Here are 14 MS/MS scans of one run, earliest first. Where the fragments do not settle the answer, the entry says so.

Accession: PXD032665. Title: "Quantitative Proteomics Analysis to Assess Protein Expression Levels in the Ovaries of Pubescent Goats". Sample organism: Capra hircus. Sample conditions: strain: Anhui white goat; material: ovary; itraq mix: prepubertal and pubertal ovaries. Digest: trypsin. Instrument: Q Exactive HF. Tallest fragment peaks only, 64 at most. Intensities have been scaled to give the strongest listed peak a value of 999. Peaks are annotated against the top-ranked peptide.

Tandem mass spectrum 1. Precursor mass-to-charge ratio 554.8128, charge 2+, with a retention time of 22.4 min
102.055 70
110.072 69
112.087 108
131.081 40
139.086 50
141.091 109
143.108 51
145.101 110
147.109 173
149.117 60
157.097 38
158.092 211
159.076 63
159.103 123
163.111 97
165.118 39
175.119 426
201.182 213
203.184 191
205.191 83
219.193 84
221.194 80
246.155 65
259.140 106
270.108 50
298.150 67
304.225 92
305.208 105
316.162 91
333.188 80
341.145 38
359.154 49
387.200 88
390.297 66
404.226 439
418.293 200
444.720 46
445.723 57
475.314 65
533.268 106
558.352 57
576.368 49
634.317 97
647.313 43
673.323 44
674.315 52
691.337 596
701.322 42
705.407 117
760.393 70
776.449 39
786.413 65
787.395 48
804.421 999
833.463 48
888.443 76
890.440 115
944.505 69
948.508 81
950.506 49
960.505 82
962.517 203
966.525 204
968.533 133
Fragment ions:
102.055,immonium E
112.087,immonium R-NH3
158.092,y1-NH3+
175.119,y1+
259.140,y2-NH3+
316.162,y3-NH3+
333.188,y3+
359.154,int GTEA
387.200,y4-NH3+
390.297,a1+
404.226,y4+
418.293,b1+
475.314,b2+
533.268,y5+
558.352,b3-H2O+
576.368,b3+
634.317,y6+
673.323,y7-H2O+
674.315,y7-NH3+
691.337,y7+
705.407,b4+
776.449,b5+
833.463,b6+
Top candidate: (itraq8)-IGTEAGTR
P(correct): 99%
Share of listed intensity explained: 42%

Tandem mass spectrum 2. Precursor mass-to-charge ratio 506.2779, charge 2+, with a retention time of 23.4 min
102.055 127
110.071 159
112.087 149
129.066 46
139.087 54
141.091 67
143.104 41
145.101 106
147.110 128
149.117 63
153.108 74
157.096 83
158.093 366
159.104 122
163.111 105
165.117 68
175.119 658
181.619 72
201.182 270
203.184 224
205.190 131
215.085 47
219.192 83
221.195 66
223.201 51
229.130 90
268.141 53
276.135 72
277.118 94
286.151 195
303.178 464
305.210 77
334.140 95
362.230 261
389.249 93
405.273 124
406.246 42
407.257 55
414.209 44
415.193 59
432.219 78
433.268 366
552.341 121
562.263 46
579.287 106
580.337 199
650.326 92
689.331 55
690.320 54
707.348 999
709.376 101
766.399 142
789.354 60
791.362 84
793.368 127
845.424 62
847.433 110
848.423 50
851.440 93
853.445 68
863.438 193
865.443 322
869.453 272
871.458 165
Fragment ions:
102.055,immonium E
112.087,immonium R-NH3
158.093,y1-NH3+
175.119,y1+
229.130,y2-NH3+
286.151,y3-NH3+
303.178,y3+
305.210,whole tag
334.140,int FEG
362.230,b1+
405.273,a2+
414.209,y4-H2O+
415.193,y4-NH3+
432.219,y4+
433.268,b2+
552.341,a3+
562.263,y5-NH3+
579.287,y5+
580.337,b3+
650.326,y6+
709.376,b4+
766.399,b5+
Top candidate: (itraq8)-GAFEGAR
P(correct): 99%
Share of listed intensity explained: 43%
Species: Capra hircus

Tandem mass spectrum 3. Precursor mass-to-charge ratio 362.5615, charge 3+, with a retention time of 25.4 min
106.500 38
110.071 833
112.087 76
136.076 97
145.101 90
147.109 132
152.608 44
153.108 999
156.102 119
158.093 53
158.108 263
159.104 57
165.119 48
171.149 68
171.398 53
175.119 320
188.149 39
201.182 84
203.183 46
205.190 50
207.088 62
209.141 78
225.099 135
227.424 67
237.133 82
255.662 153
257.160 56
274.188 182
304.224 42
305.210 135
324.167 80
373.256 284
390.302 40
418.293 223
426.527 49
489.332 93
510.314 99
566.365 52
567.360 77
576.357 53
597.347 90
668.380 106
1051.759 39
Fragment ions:
110.071,immonium H
112.087,immonium R-NH3
158.093,y1-NH3+
175.119,y1+
207.088,int SH-H2O
209.141,int HV-CO
225.099,int SH
237.133,int HV
255.662,y4++
257.160,y2-NH3+
274.188,y2+
305.210,whole tag
324.167,int SHV
373.256,y3+
390.302,a1+
418.293,b1+
489.332,b2+
510.314,y4+
576.357,b3+
597.347,y5+
668.380,y6+
Top candidate: (itraq8)-IASHVVR
P(correct): 99%
Share of listed intensity explained: 56%
Species: Capra hircus

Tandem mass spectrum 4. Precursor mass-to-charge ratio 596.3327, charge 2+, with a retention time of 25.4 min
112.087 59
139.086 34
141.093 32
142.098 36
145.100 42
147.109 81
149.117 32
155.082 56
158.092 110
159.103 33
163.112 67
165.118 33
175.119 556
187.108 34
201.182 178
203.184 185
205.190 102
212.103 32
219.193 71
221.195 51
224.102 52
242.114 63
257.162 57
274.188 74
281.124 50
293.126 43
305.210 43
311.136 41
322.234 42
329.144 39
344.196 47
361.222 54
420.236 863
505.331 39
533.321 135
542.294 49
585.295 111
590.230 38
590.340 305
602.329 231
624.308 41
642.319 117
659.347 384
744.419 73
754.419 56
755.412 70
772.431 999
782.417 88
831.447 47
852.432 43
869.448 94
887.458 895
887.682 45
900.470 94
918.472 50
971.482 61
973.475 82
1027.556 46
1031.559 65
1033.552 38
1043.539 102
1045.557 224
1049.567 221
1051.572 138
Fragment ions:
112.087,immonium R-NH3
155.082,int GP
158.092,y1-NH3+
175.119,y1+
187.108,int SV
212.103,int GPG
224.102,int PGS-H2O
242.114,int PGS
257.162,y2-NH3+
274.188,y2+
305.210,whole tag
329.144,int PGSS
344.196,y3-NH3+
361.222,y3+
420.236,b1+
505.331,a2+
533.321,b2+
585.295,y6-NH3+
590.340,b3+
602.329,y6+
642.319,y7-NH3+
659.347,y7+
744.419,b5+
754.419,y8-H2O+
755.412,y8-NH3+
772.431,y8+
831.447,b6+
900.470,b7-H2O+
918.472,b7+
Top candidate: (itraq8)-DLGPGSSVR
P(correct): 99%
Share of listed intensity explained: 59%
Species: Capra hircus

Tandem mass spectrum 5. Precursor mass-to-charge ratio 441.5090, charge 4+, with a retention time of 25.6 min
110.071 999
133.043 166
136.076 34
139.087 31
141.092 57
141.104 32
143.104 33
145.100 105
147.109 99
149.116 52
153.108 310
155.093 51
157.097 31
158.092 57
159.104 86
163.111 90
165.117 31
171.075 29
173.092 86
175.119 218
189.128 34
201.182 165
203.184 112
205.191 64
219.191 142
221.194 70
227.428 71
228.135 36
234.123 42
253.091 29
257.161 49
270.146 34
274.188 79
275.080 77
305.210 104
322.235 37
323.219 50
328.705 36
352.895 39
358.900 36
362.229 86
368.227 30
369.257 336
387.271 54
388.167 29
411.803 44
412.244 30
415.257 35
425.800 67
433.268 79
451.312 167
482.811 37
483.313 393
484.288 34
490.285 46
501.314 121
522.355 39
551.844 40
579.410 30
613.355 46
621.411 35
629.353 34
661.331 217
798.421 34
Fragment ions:
110.071,immonium H
133.043,immonium C(cam)
158.092,y1-NH3+
175.119,y1+
228.135,int NI
253.091,int DH
257.161,y2-NH3+
274.188,y2+
275.080,int C(cam)N
305.210,whole tag
368.227,b4+++
369.257,b1++
387.271,y3+
388.167,int C(cam)NI
425.800,b2++
483.313,b3++
484.288,y4-NH3+
501.314,y4+
551.844,b4++
Top candidate: (itraq8)-K(itraq8)LDHC(cam)NIVR
P(correct): 99%
Share of listed intensity explained: 49%

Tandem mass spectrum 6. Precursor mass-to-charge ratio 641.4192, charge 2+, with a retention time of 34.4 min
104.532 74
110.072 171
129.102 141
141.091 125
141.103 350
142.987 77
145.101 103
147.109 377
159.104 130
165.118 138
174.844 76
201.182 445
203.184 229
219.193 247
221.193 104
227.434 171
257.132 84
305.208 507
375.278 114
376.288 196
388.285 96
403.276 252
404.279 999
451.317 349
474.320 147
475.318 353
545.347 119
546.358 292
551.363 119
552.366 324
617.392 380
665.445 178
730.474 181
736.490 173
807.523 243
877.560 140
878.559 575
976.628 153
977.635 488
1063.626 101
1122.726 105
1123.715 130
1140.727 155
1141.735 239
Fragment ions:
376.288,a1+
404.279,b1+
451.317,y1+
475.318,b2+
546.358,b3+
552.366,y2+
617.392,b4+
665.445,y3+
730.474,b5+
736.490,y4+
807.523,y5+
878.559,y6+
Top candidate: (itraq8)-VAAALTK(itraq8)
P(correct): 50%
Lower-ranked matches: (itraq8)-VAAAITK(itraq8), probability 50%
The sequence fits with Ile and with Leu.

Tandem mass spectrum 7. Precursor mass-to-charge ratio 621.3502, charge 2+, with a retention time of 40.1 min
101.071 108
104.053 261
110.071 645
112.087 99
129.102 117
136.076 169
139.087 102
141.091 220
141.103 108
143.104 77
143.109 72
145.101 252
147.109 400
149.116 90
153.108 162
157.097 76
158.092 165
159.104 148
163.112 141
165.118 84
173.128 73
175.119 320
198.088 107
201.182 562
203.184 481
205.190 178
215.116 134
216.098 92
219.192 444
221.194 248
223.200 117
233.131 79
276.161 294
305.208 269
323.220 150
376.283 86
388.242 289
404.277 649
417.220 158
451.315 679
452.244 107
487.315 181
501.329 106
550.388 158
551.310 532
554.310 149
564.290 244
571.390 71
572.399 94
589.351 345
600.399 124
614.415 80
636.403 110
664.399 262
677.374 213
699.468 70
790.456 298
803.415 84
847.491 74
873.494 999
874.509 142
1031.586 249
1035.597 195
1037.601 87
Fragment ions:
104.053,immonium M
112.087,immonium R-NH3
158.092,y1-NH3+
175.119,y1+
215.116,y2-NH3+
417.220,y5+
452.244,b1+
564.290,y6+
589.351,precursor-CH4SO++
614.415,b3-CH4SO+
677.374,y7+
790.456,y8+
Top candidate: (itraq8)-M(ox)LLFGGAGR
P(correct): 90%
Share of listed intensity explained: 17%

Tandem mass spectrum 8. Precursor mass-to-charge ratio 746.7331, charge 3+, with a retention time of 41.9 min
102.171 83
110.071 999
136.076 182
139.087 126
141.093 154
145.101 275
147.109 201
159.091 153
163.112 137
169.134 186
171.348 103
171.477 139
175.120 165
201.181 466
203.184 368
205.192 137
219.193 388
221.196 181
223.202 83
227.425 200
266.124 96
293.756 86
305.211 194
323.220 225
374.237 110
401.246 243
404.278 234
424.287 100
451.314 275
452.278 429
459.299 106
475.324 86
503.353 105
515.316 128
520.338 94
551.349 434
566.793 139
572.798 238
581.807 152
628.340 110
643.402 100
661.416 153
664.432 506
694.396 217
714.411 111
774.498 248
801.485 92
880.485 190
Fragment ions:
110.071,immonium H
159.091,immonium W
305.211,whole tag
401.246,b4++
424.287,a1+
451.314,y1+
452.278,b1+
551.349,b2+
572.798,b7-H2O++
581.807,b7++
664.432,b3+
694.396,y4+
801.485,b4+
880.485,y5+
Top candidate: (itraq8)-FVIHC(cam)NSPVWGADK(itraq8)
P(correct): 99%
Share of listed intensity explained: 43%

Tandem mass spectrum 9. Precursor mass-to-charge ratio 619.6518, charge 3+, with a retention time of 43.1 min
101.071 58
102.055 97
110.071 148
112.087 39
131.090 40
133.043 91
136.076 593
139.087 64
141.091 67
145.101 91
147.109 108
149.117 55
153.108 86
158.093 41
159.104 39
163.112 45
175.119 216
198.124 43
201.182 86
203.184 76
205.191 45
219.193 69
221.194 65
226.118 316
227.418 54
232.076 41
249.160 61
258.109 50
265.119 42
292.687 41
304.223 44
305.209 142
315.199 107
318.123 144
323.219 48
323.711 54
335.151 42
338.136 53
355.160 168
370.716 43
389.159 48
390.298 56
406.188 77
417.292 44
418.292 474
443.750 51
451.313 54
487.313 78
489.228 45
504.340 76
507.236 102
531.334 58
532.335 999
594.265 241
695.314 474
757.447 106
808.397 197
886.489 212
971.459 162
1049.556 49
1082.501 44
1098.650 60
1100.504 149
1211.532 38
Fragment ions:
101.071,immonium Q
102.055,immonium E
112.087,immonium R-NH3
133.043,immonium C(cam)
136.076,immonium Y
158.093,y1-NH3+
175.119,y1+
198.124,int PQ-CO
226.118,int PQ
232.076,int AC(cam)
258.109,int QE
318.123,y2-NH3+
335.151,y2+
355.160,int PQE
389.159,y3-NH3+
390.298,a1+
406.188,y3+
418.292,b1+
489.228,y4-H2O+
504.340,a2+
507.236,y4+
532.335,b2+
594.265,y5+
695.314,y6+
757.447,b4+
808.397,y7+
886.489,b5+
971.459,y8+
1049.556,b6+
1082.501,y9-H2O+
1100.504,y9+
1211.532,y10-NH3+
Top candidate: (itraq8)-LNPQEYLTSTAC(cam)R
P(correct): 99%
Share of listed intensity explained: 72%

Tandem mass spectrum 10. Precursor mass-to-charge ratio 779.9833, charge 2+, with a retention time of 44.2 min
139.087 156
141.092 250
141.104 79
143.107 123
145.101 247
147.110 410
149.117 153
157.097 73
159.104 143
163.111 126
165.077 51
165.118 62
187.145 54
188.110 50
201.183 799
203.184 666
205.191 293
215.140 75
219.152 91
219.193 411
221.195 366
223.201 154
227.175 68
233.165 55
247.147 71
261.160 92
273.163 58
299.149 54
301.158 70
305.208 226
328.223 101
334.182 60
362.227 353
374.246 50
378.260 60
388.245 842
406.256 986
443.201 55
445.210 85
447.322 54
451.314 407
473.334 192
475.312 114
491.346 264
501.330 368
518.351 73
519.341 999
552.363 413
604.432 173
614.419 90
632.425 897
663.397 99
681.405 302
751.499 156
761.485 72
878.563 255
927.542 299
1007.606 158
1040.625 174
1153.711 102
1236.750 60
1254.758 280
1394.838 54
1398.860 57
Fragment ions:
227.175,int II
233.165,int IF-CO
261.160,int IF
305.208,whole tag
378.260,a1+
406.256,b1+
451.314,y1+
491.346,a2+
501.330,b2-H2O+
519.341,b2+
552.363,y2+
604.432,a3+
614.419,b3-H2O+
632.425,b3+
663.397,y3-H2O+
681.405,y3+
761.485,b4-H2O+
878.563,b5+
927.542,y5+
1007.606,b6+
1040.625,y6+
1153.711,y7+
Top candidate: (itraq8)-TIIFVETK(itraq8)
P(correct): 99%
Share of listed intensity explained: 46%
Species: Capra hircus

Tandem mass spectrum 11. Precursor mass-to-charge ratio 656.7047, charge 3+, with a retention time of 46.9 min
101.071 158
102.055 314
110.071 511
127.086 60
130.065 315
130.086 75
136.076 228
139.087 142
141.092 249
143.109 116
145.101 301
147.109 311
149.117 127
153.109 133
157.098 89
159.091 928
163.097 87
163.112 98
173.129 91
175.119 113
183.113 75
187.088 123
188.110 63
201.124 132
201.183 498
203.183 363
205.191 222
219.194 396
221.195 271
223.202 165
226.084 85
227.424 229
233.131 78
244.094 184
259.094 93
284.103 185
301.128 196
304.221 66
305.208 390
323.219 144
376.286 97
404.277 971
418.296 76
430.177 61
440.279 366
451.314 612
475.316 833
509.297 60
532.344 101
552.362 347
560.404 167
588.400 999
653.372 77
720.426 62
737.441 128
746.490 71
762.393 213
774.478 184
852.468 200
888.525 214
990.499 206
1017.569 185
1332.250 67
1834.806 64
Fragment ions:
101.071,immonium Q
102.055,immonium E
159.091,immonium W
244.094,int NE
301.128,int WN
376.286,a1+
404.277,b1+
451.314,y1+
475.316,b2+
552.362,y2+
560.404,a3+
588.400,b3+
737.441,y4+
774.478,b4+
852.468,y5+
888.525,b5+
1017.569,b6+
Top candidate: (itraq8)-VALWNEVDGQTK(itraq8)
P(correct): 99%
Share of listed intensity explained: 46%
Species: Capra hircus

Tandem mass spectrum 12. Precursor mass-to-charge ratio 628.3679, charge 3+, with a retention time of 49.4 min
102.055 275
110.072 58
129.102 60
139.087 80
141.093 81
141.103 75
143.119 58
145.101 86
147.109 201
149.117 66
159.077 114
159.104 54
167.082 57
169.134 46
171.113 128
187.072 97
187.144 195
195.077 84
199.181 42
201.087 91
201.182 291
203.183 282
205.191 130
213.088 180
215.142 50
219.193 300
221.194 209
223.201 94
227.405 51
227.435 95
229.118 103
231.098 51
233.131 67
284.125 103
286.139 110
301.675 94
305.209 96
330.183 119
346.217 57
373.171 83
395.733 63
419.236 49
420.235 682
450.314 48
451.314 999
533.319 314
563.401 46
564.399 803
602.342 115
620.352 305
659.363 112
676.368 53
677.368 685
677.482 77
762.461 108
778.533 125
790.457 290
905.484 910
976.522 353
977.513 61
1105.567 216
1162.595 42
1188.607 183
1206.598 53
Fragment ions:
102.055,immonium E
143.119,int GL-CO
159.077,int DA-CO
171.113,int GL
187.072,int DA
201.087,int AE
213.088,int ET-H2O
229.118,int LD
231.098,int ET
286.139,int GLD
305.209,whole tag
373.171,int SGLD
420.235,b1+
451.314,y1+
533.319,b2+
564.399,y2+
602.342,b3-H2O+
620.352,b3+
659.363,b4-H2O+
677.368,b4+
677.482,y3+
762.461,a5+
778.533,y4+
790.457,b5+
905.484,b6+
976.522,b7+
1105.567,b8+
1188.607,b9-H2O+
1206.598,b9+
Top candidate: (itraq8)-DLSGLDAETLLK(itraq8)
P(correct): 99%
Share of listed intensity explained: 69%

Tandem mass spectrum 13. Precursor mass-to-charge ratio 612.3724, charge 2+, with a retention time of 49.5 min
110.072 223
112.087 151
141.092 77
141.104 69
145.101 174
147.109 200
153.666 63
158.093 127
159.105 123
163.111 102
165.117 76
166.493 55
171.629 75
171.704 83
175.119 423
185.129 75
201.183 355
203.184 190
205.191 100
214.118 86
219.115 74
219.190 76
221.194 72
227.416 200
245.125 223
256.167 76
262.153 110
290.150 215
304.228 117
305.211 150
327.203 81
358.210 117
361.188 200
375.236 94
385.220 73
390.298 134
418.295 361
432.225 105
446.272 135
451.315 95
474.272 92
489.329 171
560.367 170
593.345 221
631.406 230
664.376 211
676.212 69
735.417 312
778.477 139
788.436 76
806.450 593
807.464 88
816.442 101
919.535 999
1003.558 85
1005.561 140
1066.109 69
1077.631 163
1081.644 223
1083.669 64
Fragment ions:
112.087,immonium R-NH3
158.093,y1-NH3+
175.119,y1+
214.118,int AAA
245.125,y2-NH3+
262.153,y2+
290.150,int AAF
305.211,whole tag
358.210,y3-NH3+
361.188,int AAAF
375.236,y3+
390.298,a1+
418.295,b1+
446.272,y4+
489.329,b2+
560.367,b3+
593.345,y5+
631.406,b4+
664.376,y6+
735.417,y7+
778.477,b5+
788.436,y8-H2O+
806.450,y8+
Top candidate: (itraq8)-LAAAFAISR
P(correct): 99%
Share of listed intensity explained: 48%

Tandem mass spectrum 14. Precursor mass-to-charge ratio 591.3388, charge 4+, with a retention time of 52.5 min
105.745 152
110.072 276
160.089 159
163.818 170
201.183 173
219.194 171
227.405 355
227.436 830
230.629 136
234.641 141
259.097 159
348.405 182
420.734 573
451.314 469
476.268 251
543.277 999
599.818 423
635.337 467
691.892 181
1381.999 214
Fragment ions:
110.072,immonium H
420.734,b6++
451.314,y1+
543.277,b8++
599.818,b9++
635.337,b10++
Top candidate: (itraq8)-NGGLGHMNIALLSDLTK(itraq8)
P(correct): 90%
Share of listed intensity explained: 49%